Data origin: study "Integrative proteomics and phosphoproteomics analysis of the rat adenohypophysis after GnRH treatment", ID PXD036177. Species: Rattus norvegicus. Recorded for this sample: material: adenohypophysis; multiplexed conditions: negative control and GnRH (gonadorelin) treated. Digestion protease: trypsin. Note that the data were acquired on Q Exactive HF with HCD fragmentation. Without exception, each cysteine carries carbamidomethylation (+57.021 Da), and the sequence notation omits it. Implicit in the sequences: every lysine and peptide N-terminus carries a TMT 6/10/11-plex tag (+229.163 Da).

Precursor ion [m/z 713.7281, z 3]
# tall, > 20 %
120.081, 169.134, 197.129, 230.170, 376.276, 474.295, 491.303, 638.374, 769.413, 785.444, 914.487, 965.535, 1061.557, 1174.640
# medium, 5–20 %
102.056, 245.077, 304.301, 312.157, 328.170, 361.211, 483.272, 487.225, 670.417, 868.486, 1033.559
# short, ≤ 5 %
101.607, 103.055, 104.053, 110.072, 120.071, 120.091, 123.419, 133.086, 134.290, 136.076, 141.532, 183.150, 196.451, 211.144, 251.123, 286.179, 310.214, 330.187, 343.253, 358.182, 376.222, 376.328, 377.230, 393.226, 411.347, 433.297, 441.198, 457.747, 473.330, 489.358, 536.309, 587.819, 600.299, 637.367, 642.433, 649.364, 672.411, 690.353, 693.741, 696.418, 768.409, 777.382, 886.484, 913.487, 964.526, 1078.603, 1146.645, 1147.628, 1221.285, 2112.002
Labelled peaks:
376.276	y1
491.303	y2
638.374	y3
769.413	y4
868.486	y5
965.535	y6
483.272	y6^2+
361.211	b1
474.295	b2
670.417	b4
785.444	b5
914.487	b6
1061.557	b7
1174.640	b8
1033.559	a7
1146.645	a8
169.134	int(PV-CO)
183.150	int(LP-CO)
197.129	int(PV)
211.144	int(LP)
245.077	int(DE)
310.214	int(LPV)
312.157	int(PVD)
328.170	int(PVM)
441.198	int(PVDE)
102.056	immonium E
104.053	immonium M
120.081	immonium F
230.170	tag ion
Interpretation: MLPVDEFLPVMFDK 0.99
Modifications: only the fixed ones
Mass error: +3.0 ppm
Cleavages seen: 12 of 13
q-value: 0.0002
Species: Rattus norvegicus